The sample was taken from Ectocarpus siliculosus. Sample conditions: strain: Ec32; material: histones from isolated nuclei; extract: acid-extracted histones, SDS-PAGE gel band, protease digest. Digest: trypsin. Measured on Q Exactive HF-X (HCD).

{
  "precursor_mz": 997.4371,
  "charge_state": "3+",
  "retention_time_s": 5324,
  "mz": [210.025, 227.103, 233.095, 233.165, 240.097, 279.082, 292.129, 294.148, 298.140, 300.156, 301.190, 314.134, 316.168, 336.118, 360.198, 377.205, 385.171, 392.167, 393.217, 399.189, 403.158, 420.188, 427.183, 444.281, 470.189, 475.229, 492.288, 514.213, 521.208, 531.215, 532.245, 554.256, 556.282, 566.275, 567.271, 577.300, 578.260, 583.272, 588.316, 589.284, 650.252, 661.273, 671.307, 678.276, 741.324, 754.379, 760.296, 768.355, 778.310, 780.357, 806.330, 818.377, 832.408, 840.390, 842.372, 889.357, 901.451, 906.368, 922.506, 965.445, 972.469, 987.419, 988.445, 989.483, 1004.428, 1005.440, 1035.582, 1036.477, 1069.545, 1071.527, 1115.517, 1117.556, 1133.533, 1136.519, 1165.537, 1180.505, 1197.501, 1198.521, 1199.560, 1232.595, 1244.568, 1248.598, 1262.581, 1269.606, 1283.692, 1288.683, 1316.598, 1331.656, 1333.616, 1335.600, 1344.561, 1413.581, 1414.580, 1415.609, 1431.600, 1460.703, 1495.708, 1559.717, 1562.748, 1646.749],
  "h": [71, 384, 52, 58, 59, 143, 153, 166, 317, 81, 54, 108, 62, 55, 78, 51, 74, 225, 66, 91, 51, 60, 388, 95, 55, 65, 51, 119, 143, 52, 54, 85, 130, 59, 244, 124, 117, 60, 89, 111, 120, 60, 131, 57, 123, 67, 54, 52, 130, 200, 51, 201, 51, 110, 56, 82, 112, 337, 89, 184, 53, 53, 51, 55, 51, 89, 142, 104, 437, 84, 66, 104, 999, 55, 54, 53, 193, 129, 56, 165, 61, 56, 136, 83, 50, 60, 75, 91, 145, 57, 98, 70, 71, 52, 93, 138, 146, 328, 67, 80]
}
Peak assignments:
294.15  y2 +M(ox)K
393.22  y3 +V
556.28  y4 +Y
671.31  y5 +D
818.38  y6 +F
965.45  y7 +F
1036.48  y8 +A
1133.53  y9 +P
567.27  y9++
1262.58  y10 +E
1333.62  y11 +A
1559.72  y13 +PE
780.36  y13++
1646.75  y14 +S
279.08  b2 +M(ox)M
392.17  b3 +L
521.21  b4 +E
650.25  b5 +E
778.31  b6 +Q
906.37  b7 +Q
1197.50  b9 +YQ
1344.56  b10 +F
1431.60  b11 +S
754.38  y6-CH4SO
901.45  y7-CH4SO
1115.52  y9-H2O
1244.57  y10-H2O
1316.60  y11-NH3
1495.71  y13-CH4SO
760.30  b6-H2O
842.37  b7-CH4SO
1005.44  b8-CH4SO
1413.58  b11-H2O
1414.58  b11-NH3
227.10  internal PE
292.13  internal QY
298.14  internal PEA
314.13  internal SPE
316.17  internal PAF
385.17  internal SPEA
420.19  internal QQY
427.18  internal PEAE
578.26  internal PAFFD
741.32  internal PAFFDY
Leading candidate: M(ox)MLEEQQYQFSPEAEPAFFDYVM(ox)K (prob. 55%) or MM(ox)LEEQQYQFSPEAEPAFFDYVM(ox)K (prob. 40%)
The site of the modification is ambiguous.
Protein: CbbX (cbbX, D1J7C8); Location: 222-245; Measured neutral mass: 2989.289 Da